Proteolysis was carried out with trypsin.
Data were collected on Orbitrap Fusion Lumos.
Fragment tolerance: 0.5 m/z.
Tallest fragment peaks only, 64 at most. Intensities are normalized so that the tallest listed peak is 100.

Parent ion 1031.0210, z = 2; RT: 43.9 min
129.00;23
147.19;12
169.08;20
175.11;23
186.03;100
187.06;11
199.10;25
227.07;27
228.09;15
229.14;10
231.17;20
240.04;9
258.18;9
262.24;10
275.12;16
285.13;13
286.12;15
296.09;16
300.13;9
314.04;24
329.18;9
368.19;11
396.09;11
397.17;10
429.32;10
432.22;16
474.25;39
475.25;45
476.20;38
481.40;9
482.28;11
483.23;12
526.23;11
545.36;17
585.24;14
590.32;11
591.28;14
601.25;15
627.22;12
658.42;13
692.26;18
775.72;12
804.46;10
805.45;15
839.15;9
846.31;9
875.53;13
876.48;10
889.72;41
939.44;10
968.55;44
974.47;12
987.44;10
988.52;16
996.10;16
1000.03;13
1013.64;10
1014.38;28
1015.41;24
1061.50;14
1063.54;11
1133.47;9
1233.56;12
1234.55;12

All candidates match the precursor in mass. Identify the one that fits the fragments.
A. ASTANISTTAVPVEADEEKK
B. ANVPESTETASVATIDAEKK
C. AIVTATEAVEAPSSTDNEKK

The answer is B, ANVPESTETASVATIDAEKK.

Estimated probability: 0.99
Labelled peaks: 129.00 y1-H2O, 147.19 y1, 169.08 b2-NH3, 186.03 b2, 258.18 y2-NH3, 275.12 y2, 285.13 b3, 475.25 y4, 483.23 a5, 590.32 y5, 804.46 y7, 875.53 y8, 974.47 y9, 1061.50 y10, 1233.56 y12